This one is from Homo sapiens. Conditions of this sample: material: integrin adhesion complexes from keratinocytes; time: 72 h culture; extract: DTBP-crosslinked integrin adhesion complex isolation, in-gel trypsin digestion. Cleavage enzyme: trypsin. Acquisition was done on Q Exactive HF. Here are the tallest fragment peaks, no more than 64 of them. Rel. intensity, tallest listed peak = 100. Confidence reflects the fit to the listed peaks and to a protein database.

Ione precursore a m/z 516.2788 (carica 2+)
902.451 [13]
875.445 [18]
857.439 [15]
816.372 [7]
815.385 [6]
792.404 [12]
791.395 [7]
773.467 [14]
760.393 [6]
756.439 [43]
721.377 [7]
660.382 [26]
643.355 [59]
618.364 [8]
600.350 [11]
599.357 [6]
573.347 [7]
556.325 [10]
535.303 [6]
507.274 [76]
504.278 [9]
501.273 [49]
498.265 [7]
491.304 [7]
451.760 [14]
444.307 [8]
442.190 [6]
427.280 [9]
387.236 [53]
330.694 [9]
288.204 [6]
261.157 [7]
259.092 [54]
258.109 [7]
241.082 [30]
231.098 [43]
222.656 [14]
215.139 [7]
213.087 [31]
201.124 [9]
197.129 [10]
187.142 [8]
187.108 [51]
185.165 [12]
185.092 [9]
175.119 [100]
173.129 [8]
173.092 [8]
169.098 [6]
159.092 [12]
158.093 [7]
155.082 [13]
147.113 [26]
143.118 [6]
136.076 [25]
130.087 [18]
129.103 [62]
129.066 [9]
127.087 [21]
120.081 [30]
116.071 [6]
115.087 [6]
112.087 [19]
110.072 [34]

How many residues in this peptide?
It contains 8 residues.

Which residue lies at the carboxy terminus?
That is arginine (R).

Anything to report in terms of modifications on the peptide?
Yes, the peptide carries acetylation on the N-terminus.

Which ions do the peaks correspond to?
| m/z | ion |
|---|---|
| 175.12 | y1 |
| 444.31 | y3 |
| 573.35 | y4 |
| 660.38 | y5 |
| 330.69 | y5(2+) |
| 773.47 | y6 |
| 387.24 | y6(2+) |
| 451.76 | y7(2+) |
| 259.09 | b2 |
| 857.44 | b7 |
| 158.09 | y1-NH3 |
| 427.28 | y3-NH3 |
| 556.33 | y4-NH3 |
| 643.36 | y5-NH3 |
| 756.44 | y6-NH3 |
| 241.08 | b2-H2O |
| 231.10 | a2 |
| 507.27 | precursor-H2O(2+) |
| 173.13 | int IS-CO |
| 201.12 | int IS |
| 112.09 | R-NH3 immonium |

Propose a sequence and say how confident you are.
  (+42.01)-SEISELRR (0.85)
  other (0.15)

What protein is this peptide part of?
Keratin, type I cytoskeletal 14 (KRT14, P02533), residues 329 to 336 (shared; other genes: 1).

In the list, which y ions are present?
y1, y3, y4, y5, y6 and y7.